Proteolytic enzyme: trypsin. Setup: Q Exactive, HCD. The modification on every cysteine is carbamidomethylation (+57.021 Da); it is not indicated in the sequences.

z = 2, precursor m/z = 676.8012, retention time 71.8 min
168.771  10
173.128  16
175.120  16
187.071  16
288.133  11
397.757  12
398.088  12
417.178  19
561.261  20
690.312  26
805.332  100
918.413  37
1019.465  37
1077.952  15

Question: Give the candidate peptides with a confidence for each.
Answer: EGFTLDEEQER, very high

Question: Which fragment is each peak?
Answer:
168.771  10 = unknown
173.128  16 = unknown
175.120  16 = y1+
187.071  16 = b2+
288.133  11 = unknown
397.757  12 = unknown
398.088  12 = unknown
417.178  19 = b4-H2O+
561.261  20 = y4+
690.312  26 = y5+
805.332  100 = y6+
918.413  37 = y7+
1019.465  37 = y8+
1077.952  15 = unknown

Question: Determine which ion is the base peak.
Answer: mz=805.332; ion=y6+; description=the last 6 residues (DEEQER), charge 1+

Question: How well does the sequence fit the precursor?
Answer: Using the theoretical m/z of 676.8019, one obtains an error of -1.0 ppm.

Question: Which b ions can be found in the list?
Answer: b2.